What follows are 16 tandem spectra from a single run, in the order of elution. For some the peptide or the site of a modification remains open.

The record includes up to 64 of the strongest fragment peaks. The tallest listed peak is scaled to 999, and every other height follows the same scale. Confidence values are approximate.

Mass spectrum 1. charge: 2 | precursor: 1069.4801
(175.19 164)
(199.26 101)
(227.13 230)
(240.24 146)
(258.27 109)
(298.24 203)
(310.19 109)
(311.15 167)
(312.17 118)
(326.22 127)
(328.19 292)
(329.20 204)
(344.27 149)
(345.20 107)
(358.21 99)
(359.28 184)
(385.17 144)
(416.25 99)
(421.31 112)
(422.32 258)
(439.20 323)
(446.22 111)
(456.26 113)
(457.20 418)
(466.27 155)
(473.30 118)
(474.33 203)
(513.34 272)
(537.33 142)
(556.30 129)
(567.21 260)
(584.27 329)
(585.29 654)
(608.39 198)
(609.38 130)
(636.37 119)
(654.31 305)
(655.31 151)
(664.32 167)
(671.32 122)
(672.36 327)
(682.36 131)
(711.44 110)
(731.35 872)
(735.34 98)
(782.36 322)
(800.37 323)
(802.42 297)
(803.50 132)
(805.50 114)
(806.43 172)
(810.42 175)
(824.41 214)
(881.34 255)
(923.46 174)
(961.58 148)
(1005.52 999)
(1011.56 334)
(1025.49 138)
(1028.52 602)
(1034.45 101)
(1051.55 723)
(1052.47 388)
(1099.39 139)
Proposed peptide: (+26.02)-EATEQSQPAAAPEAPASEQAE (confidence 90%)
Calculated monoisotopic mass: 2136.9447 Da
Share of listed intensity explained: 38%
Residues the ladder does not order: E1-A2, P8-A10, P12-E13, P15-E21
Peak annotations:
227.13 → b2
310.19 → b3-H2O
328.19 → b3
439.20 → b4-H2O
457.20 → b4
567.21 → b5-H2O
585.29 → b5
654.31 → b6-H2O
672.36 → b6
731.35 → y7
782.36 → b7-H2O
800.37 → b7
802.42 → y8
803.50 → y8+i
1028.52 → y10
1099.39 → y11

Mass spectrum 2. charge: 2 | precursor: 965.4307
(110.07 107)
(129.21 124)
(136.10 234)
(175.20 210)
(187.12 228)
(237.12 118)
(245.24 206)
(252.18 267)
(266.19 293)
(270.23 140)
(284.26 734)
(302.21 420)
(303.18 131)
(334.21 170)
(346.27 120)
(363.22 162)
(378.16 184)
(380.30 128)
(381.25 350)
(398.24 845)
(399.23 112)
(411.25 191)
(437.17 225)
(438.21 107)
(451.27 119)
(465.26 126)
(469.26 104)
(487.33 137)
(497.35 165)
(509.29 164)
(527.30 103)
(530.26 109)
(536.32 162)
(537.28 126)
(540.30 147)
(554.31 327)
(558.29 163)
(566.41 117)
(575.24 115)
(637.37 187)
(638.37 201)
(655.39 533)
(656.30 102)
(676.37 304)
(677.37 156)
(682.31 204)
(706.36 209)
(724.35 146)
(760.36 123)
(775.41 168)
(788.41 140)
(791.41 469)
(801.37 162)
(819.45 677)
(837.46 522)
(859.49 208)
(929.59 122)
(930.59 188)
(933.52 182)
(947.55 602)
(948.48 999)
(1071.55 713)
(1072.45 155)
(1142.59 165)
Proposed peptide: ELGE(-18.01)M(+15.99)DDAPDENEALKR (confidence 35%); or E(-18.01)LGEM(+15.99)DDAPDENEALKR (confidence 35%); or ELGEM(+15.99)D(-18.01)DAPDENEALKR (confidence 10%)
The site of the modification is ambiguous.
Peak annotations for the first candidate:
175.20 → y1
411.25 → b4
487.33 → y4
530.26 → a5
536.32 → y9^2
540.30 → b5-H2O
558.29 → b5
655.39 → b6-H2O
656.30 → b6-H2O+i
760.36 → a7 or y13^2
788.41 → b7
859.49 → y7
1071.55 → y9
1072.45 → y9+i
1142.59 → y10

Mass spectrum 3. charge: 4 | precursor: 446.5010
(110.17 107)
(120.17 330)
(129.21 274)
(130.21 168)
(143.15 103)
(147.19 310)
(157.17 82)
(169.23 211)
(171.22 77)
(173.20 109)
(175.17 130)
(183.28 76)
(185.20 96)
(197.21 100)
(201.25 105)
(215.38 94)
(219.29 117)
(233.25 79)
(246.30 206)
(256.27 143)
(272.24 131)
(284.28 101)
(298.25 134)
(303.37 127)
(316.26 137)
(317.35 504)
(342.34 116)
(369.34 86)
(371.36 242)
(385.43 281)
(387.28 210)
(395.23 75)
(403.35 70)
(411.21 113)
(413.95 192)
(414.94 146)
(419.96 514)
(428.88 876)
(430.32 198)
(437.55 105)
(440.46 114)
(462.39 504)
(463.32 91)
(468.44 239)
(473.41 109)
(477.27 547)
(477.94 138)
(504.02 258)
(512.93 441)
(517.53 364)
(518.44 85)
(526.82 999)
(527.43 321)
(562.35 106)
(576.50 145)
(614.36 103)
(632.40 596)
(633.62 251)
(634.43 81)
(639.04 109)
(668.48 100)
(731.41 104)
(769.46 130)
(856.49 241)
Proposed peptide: RVFQTHSPVVDSIAVK (confidence 99%)
Calculated monoisotopic mass: 1781.9788 Da
Share of listed intensity explained: 49%
Residues the ladder does not order: R1-V2, Q4-H6, V10-D11
Peak annotations:
110.17 → immonium H
120.17 → immonium F
147.19 → y1
246.30 → y2
256.27 → b2
317.35 → y3
385.43 → b6^2
403.35 → b3
428.88 → b7^2
430.32 → y4
468.44 → b8-H2O^2
477.27 → b8^2
517.53 → y5
518.44 → y5+i
526.82 → b9^2
576.50 → y11^2 or b10^2
614.36 → b5-H2O or y6-H2O
632.40 → y6 or b5
731.41 → y7
769.46 → b6 or b14^2
856.49 → b7

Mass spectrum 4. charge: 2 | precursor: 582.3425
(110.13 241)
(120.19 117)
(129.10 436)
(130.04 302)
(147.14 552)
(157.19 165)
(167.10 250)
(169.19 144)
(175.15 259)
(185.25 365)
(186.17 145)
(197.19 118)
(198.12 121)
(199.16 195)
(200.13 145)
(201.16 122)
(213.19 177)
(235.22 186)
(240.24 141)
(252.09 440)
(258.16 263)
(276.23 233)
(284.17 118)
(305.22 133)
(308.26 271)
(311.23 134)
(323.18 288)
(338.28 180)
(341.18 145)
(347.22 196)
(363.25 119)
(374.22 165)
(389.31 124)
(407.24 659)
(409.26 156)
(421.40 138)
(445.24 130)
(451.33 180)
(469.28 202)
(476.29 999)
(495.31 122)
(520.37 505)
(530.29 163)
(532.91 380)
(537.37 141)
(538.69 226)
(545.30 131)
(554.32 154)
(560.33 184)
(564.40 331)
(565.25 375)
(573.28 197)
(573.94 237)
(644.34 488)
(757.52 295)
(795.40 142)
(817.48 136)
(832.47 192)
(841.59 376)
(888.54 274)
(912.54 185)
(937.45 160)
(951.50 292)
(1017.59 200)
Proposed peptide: VLH(+57.02)LPTVAEK (confidence 90%)
Calculated monoisotopic mass: 1162.6710 Da
Share of listed intensity explained: 45%
Residues the ladder does not order: P5-V7
Peak annotations:
129.10 → y1-H2O
147.14 → y1
185.25 → a2
213.19 → b2
258.16 → y2-H2O
276.23 → y2
347.22 → y3
389.31 → b3-H2O
407.24 → b3
476.29 → y8^2
520.37 → b4
530.29 → y5-NH3
532.91 → y9^2
573.28 → precursor-H2O^2
644.34 → y6
757.52 → y7
817.48 → b7
888.54 → b8
951.50 → y8
1017.59 → b9

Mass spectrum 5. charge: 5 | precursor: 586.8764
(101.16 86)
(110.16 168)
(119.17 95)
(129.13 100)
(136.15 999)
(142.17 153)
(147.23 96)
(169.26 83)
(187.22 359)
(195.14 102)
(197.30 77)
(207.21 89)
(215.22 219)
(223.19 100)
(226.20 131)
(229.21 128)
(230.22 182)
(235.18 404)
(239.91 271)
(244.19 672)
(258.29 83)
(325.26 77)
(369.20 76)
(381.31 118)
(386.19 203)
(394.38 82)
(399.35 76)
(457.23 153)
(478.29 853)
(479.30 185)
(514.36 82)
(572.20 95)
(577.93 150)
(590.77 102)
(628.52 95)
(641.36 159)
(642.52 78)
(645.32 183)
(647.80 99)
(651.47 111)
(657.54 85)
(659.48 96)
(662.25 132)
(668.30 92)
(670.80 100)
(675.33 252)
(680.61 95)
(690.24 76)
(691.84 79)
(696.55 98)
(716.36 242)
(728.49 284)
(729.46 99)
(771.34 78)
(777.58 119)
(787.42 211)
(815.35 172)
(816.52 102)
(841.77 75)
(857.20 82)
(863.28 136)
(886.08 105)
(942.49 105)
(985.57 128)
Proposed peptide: LTEEQM(+15.99)DNFRQEVHGNGLSSYPHPK as its M+1 isotope (confidence 95%)
Calculated monoisotopic mass: 2928.3461 Da
Share of listed intensity explained: 52%
Residues the ladder does not order: L1-T2, E3-D7, N8-V13, H14-N16, G17-L18
Peak annotations:
110.16 → immonium H
129.13 → y1-H2O
136.15 → immonium Y
147.23 → y1
187.22 → a2
197.30 → b2-H2O
215.22 → b2
226.20 → y2-H2O
239.91 → y4^2
244.19 → y2
381.31 → y3
478.29 → y4
479.30 → y4+i
641.36 → y5
642.52 → y5+i
647.80 → y12^2
728.49 → y6
729.46 → y6+i
815.35 → y7
816.52 → y7+i
863.28 → b7
985.57 → y9

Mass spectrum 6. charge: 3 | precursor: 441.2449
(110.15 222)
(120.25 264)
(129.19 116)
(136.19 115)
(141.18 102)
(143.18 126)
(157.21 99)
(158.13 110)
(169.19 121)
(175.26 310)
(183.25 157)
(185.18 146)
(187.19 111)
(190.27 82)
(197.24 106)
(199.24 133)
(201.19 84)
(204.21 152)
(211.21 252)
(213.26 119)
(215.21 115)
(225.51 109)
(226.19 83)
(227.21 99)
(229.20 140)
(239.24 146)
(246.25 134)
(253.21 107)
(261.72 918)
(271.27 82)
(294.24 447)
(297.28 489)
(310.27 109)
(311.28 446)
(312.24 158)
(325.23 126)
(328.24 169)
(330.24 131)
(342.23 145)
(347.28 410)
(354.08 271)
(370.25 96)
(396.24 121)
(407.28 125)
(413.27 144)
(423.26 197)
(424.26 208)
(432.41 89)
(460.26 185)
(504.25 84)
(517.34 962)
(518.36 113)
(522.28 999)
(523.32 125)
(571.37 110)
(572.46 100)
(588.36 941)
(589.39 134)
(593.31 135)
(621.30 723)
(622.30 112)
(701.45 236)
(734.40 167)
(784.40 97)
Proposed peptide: (+26.02)-AATHDVLAGLTAR (confidence 85%)
Calculated monoisotopic mass: 1320.7150 Da
Share of listed intensity explained: 57%
Residues the ladder does not order: A1-A2, T3-H4
Peak annotations:
110.15 → immonium H
158.13 → y1-NH3
169.19 → b2
175.26 → y1
204.21 → b4^2
229.20 → y2-NH3
246.25 → y2
261.72 → b5^2
311.28 → b6^2
330.24 → y3-NH3
347.28 → y3
407.28 → b4
460.26 → y4
504.25 → b5-H2O
517.34 → y5
518.36 → y5+i
522.28 → b5
523.32 → b5+i
588.36 → y6
589.39 → y6+i
621.30 → b6
622.30 → b6+i
701.45 → y7
734.40 → b7

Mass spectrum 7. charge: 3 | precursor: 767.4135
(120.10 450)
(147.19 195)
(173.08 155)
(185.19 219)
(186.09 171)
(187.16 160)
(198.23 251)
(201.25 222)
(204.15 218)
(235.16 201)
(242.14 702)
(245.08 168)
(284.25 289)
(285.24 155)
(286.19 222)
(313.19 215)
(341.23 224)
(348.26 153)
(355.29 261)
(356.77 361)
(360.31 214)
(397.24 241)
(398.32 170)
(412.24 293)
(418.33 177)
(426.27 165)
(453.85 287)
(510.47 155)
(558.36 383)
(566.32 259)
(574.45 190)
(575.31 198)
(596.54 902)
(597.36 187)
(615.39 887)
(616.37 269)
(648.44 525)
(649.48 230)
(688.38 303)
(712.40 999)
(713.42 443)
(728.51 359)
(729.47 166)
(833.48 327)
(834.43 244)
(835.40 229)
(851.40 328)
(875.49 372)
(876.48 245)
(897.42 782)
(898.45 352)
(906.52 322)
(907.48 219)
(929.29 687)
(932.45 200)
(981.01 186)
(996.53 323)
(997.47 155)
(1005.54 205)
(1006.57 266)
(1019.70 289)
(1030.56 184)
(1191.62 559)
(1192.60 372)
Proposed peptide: (+26.02)-TNVPHIFAIGDIVGQPM(+15.99)LAHK (confidence 70%)
Peak annotations:
120.10 → immonium F
147.19 → y1
242.14 → b2
284.25 → y2
313.19 → a3
341.23 → b3
355.29 → y3
356.77 → y6^2
418.33 → b7^2
453.85 → b8^2
510.47 → b9^2
575.31 → b5
596.54 → b11^2
615.39 → y5
616.37 → y5+i
688.38 → b6
712.40 → y6
713.42 → y6+i
897.42 → y8
898.45 → y8+i
906.52 → b8
907.48 → b8+i
932.45 → y17^2
981.01 → y18^2
996.53 → y9
997.47 → y9+i
1019.70 → b9
1030.56 → y19^2
1191.62 → b11
1192.60 → b11+i

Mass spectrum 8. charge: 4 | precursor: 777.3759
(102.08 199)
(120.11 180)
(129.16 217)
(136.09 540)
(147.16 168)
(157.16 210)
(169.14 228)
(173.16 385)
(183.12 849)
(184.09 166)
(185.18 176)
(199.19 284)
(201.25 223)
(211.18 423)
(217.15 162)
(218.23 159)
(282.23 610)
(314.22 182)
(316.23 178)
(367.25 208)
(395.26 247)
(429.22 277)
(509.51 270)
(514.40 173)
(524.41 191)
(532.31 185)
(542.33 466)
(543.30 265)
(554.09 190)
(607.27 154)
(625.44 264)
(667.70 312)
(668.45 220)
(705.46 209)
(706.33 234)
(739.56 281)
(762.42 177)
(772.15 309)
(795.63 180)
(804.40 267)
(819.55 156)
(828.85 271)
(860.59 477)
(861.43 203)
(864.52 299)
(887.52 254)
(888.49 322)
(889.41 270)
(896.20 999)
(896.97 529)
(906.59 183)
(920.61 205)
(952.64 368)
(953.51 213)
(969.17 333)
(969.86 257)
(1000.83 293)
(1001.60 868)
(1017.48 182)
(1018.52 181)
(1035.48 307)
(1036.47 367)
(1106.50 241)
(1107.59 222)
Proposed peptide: FPAIIYGGSEAPIAIELDHDQVM(+15.99)NM(+31.99)QAK (confidence 80%)
Peak annotations:
120.11 → immonium F
129.16 → y1-H2O
136.09 → immonium Y
147.16 → y1
217.15 → a2
316.23 → b3
429.22 → b4
524.41 → b5-H2O
542.33 → b5
625.44 → y10^2
667.70 → y17^3
705.46 → b6
739.56 → y12^2
762.42 → b7
819.55 → b8
860.59 → y14^2
888.49 → b9-H2O
896.20 → y15^2
906.59 → b9
920.61 → b18-H2O^2
952.64 → y16^2
1000.83 → y17^2
1017.48 → b10-H2O
1035.48 → b10
1036.47 → y18^2
1106.50 → b11

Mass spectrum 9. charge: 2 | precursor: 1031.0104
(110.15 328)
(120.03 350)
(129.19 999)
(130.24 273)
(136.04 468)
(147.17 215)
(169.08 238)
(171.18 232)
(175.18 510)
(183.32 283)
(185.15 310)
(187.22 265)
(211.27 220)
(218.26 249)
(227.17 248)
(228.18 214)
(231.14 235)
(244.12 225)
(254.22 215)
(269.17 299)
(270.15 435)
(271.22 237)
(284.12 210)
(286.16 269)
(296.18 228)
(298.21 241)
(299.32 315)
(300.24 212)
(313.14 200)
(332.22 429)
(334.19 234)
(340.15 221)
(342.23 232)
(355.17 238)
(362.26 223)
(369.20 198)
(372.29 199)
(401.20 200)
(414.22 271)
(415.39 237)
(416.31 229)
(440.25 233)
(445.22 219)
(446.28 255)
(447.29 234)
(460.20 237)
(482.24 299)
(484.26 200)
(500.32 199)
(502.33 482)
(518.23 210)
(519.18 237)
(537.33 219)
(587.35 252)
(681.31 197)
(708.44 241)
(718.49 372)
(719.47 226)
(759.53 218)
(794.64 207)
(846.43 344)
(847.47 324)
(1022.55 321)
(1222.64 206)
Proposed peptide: KVADFFMDFLGASEGLNAK as its M+1 isotope (confidence 99%)
Calculated monoisotopic mass: 2059.0085 Da
Share of listed intensity explained: 29%
Residues the ladder does not order: K1-V2, M7-L10, G11-A12, S13-E14
Peak annotations:
120.03 → immonium F
129.19 → y1-H2O
147.17 → y1
218.26 → y2
228.18 → b2
299.32 → b3
332.22 → y3
414.22 → b4
445.22 → y4
484.26 → y5-H2O
502.33 → y5
708.44 → b6
718.49 → y7
719.47 → y7+i
846.43 → y9

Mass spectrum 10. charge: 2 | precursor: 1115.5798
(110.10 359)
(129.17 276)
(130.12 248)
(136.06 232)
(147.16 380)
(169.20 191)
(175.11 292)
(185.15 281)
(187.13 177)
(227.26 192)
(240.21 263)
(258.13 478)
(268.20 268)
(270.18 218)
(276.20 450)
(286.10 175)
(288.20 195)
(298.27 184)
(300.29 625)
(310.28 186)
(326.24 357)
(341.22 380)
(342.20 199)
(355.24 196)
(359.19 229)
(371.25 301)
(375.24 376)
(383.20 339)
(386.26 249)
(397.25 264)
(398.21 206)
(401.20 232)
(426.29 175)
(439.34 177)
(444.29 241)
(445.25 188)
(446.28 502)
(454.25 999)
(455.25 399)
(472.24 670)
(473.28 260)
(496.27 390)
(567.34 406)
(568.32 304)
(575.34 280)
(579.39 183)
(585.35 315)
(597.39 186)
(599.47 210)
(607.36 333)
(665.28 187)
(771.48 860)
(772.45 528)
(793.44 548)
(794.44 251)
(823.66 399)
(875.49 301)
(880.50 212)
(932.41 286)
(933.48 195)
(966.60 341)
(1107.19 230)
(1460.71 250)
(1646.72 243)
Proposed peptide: IADATLPLDELVADPVEAVEK with a sodium ion in place of a proton (+21.982 Da); the site is not settled (confidence 90%)
Peak annotations:
129.17 → y1-H2O
147.16 → y1
185.15 → b2
258.13 → y2-H2O
276.20 → y2
300.29 → b3
371.25 → b4
375.24 → y3
444.29 → a5
446.28 → y4
454.25 → b5-H2O
455.25 → b5-H2O+i
472.24 → b5
473.28 → b5+i
567.34 → b6-H2O
575.34 → y5
585.35 → b6
771.48 → y7
772.45 → y7+i
823.66 → y15^2

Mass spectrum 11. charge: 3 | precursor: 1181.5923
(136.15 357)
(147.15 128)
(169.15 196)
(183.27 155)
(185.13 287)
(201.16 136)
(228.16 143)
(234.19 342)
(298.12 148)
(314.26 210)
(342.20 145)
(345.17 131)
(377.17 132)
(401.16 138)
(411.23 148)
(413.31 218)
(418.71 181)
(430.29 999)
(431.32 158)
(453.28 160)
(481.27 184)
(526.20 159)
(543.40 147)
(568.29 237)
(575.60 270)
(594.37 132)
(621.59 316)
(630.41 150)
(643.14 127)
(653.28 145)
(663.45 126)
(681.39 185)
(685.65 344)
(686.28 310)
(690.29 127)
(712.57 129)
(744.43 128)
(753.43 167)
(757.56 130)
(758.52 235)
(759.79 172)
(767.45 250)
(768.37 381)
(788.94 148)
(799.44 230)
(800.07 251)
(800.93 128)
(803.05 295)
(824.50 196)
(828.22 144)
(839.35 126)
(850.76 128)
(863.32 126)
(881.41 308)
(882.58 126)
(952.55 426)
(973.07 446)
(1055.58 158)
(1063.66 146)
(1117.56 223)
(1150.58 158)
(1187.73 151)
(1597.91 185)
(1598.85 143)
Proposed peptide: AGASGHSISLAC(+57.02)EEYALNLPAIESYIGHSIPVSK as its M+1 isotope (confidence 99%)
Calculated monoisotopic mass: 3540.7559 Da
Share of listed intensity explained: 53%
Residues the ladder does not order: A1-H6, C12-E13, Y15-A16, L17-L19, P20-E23, S24-I26, P31-V32
Peak annotations:
136.15 → immonium Y
147.15 → y1
234.19 → y2
430.29 → y4
431.32 → y4+i
453.28 → a6
481.27 → b6
543.40 → y5
568.29 → b7
594.37 → y11^2
621.59 → b13^2
630.41 → y6
663.45 → b8-H2O
681.39 → b8
685.65 → b14^2
767.45 → y7
768.37 → b9
799.44 → y15^2
803.05 → b16^2
824.50 → y8
881.41 → b10
882.58 → b10+i
952.55 → b11
973.07 → b19^2
1187.73 → y11
1597.91 → y15
1598.85 → y15+i

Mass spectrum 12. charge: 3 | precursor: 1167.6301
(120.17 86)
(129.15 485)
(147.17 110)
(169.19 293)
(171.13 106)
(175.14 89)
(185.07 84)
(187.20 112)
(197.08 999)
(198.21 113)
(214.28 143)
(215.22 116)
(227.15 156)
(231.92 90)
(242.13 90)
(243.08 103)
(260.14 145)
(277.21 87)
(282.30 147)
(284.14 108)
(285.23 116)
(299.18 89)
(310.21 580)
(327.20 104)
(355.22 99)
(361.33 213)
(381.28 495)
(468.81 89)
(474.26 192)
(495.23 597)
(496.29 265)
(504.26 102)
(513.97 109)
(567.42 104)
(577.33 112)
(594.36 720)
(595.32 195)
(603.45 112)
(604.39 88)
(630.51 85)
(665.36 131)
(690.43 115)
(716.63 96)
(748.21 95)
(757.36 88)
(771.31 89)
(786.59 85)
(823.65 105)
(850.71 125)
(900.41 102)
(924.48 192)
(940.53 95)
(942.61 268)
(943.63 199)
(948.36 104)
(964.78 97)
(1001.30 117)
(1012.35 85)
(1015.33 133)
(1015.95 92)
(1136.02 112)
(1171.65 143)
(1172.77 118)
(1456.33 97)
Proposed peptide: (+26.02)-VAIANVLKEEGFIEDFKVEGDTKPELELTLK (confidence 90%)
Calculated monoisotopic mass: 3499.8702 Da
Share of listed intensity explained: 64%
Residues the ladder does not order: V1-A2, L7-F16, E19-D21, T22-K23, P24-L26
Peak annotations:
120.17 → immonium F
129.15 → y1-H2O
147.17 → y1
169.19 → a2
197.08 → b2
242.13 → y2-H2O
260.14 → y2
310.21 → b3
361.33 → y3
381.28 → b4
474.26 → y4
495.23 → b5
496.29 → b5+i
577.33 → b6-NH3
594.36 → b6
595.32 → b6+i
603.45 → y5
690.43 → b7-NH3
786.59 → y14^2
850.71 → y15^2
924.48 → y8-H2O or y16^2
942.61 → y8
943.63 → y8+i
1015.33 → b18^2
1171.65 → y10
1172.77 → y10+i

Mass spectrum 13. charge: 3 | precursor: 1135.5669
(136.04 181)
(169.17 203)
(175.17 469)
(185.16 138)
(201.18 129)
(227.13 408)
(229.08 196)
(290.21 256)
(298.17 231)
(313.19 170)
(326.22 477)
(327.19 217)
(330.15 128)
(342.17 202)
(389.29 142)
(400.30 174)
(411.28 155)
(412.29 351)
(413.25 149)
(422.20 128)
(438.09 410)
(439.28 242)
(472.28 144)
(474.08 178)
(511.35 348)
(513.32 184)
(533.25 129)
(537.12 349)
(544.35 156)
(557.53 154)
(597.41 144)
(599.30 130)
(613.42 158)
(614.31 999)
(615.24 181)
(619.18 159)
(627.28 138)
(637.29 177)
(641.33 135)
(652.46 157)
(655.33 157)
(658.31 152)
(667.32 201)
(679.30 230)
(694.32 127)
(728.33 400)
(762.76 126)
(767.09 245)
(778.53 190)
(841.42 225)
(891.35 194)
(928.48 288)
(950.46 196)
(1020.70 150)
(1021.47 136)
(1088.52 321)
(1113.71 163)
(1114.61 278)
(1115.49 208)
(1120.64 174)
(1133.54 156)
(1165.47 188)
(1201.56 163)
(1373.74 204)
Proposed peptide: GTSVYFPSQVVPMLPEVLSN(+0.98)GLC(+57.02)SLNPQVDR (confidence 85%)
Calculated monoisotopic mass: 3403.6792 Da
Share of listed intensity explained: 35%
Residues the ladder does not order: G1-F6, P7-V11, P12-S19, N20-G21, P27-Q28
Peak annotations:
136.04 → immonium Y
175.17 → y1
290.21 → y2
389.29 → y3
614.31 → y5
615.24 → y5+i
627.28 → a6
637.29 → b6-H2O
655.33 → b6
728.33 → y6
841.42 → y7
928.48 → y8
950.46 → b9-NH3 or y17^2
1088.52 → y9
1120.64 → y20^2
1165.47 → b11
1201.56 → y10
1373.74 → y12

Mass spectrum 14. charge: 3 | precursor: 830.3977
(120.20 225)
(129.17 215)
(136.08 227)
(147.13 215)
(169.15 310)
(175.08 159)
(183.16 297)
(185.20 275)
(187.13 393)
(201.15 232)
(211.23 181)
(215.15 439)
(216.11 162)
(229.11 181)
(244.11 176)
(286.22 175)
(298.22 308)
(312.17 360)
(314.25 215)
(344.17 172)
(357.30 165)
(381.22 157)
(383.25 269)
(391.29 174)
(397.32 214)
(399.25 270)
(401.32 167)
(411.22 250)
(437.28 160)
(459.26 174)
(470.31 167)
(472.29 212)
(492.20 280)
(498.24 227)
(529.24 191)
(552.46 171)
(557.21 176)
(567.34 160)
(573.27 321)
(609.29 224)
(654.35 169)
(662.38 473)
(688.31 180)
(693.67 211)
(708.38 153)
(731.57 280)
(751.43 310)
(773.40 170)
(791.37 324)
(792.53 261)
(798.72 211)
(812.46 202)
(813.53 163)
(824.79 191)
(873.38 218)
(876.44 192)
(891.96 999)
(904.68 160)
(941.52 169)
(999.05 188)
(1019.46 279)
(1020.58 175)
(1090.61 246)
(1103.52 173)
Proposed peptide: TLEDLADQGIDDLADIEGLTDEK (confidence 99%)
Calculated monoisotopic mass: 2488.1704 Da
Share of listed intensity explained: 23%
Residues the ladder does not order: T1-L2, L5-L13, D15-I16, G18-L19, D21-E22
Peak annotations:
147.13 → y1
187.13 → a2
215.15 → b2
344.17 → b3
391.29 → y3
459.26 → b4
492.20 → y4
662.38 → y6
773.40 → y7-H2O
791.37 → y7
1019.46 → y9
1020.58 → y9+i
1090.61 → y10

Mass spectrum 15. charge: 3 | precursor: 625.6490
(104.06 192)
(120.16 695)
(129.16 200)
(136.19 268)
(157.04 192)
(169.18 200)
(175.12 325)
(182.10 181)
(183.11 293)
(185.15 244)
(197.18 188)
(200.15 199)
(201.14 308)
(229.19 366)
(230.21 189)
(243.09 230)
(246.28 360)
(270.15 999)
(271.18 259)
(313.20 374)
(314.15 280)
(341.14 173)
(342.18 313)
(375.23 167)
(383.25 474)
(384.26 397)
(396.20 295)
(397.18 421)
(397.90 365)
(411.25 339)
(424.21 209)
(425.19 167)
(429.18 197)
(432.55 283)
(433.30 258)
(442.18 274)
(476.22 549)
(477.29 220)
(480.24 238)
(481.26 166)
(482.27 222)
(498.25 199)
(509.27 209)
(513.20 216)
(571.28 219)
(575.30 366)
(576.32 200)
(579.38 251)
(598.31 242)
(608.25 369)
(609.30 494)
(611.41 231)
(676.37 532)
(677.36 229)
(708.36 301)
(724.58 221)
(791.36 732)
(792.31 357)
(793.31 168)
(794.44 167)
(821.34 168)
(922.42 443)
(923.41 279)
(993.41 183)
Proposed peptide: (+42.01)-LNIPMLSAAMDTVTEAR (confidence 85%)
Calculated monoisotopic mass: 1873.9278 Da
Share of listed intensity explained: 36%
Residues the ladder does not order: L1-N2, L6-A8
Peak annotations:
104.06 → immonium M
175.12 → y1
246.28 → y2
270.15 → b2
375.23 → y3
383.25 → b3
396.20 → y7^2
476.22 → y4
480.24 → b4
575.30 → y5
611.41 → b5
676.37 → y6
677.36 → y6+i
791.36 → y7
792.31 → y7+i
922.42 → y8
923.41 → y8+i
993.41 → y9

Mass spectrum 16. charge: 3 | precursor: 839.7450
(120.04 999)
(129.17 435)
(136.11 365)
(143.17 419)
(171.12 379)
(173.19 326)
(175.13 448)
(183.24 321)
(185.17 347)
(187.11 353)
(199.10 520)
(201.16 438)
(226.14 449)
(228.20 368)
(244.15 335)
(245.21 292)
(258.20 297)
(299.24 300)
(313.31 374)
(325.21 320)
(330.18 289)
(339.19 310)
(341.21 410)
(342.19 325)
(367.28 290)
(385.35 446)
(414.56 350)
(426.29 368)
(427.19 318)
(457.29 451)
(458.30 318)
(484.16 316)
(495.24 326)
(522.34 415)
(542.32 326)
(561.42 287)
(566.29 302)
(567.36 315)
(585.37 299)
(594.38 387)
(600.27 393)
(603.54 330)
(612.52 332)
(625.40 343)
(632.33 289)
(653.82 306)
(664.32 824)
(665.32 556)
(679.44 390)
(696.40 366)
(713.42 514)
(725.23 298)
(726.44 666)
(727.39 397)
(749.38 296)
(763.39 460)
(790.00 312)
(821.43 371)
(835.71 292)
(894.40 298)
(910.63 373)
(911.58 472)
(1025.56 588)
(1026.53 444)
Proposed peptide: none found

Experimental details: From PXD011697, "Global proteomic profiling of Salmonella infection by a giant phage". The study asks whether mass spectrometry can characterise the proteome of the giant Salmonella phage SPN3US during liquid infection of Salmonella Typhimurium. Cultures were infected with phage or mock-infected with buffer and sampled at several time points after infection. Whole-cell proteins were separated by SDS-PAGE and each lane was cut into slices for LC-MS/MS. Protein digestion was performed with trypsin. Instrument of acquisition: Orbitrap Fusion Lumos. Fragments were measured at unit resolution, so match them within 0.5 m/z.